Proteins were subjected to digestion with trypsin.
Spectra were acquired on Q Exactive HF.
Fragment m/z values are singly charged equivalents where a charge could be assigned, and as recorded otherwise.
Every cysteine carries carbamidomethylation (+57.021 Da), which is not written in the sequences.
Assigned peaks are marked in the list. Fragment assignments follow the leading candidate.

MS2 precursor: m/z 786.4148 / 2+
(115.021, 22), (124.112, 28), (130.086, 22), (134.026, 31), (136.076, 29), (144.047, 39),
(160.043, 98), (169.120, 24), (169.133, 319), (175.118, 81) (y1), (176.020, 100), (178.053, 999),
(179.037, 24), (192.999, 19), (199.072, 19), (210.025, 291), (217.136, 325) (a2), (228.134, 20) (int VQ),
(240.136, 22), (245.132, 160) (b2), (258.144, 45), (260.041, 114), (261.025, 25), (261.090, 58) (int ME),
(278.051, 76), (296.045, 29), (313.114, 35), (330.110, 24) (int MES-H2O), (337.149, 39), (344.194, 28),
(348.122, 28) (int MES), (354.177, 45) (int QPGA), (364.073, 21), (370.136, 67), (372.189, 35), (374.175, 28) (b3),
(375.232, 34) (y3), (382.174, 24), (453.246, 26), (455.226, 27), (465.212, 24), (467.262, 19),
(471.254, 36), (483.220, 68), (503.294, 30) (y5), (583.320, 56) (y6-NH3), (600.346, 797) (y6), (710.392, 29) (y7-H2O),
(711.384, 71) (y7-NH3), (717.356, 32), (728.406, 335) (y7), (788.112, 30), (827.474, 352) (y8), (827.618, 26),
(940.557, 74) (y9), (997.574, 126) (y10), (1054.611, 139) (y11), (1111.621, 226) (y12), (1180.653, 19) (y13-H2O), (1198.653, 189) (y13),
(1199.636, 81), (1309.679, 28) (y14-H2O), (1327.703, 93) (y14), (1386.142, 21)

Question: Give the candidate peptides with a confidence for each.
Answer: {"LMESGGGLVQPGASLR": 0.99}

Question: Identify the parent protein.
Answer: Immunoglobulin heavy variable 7-4 (Ighv7-4, A0A0A6YXL5), residues 23 to 38.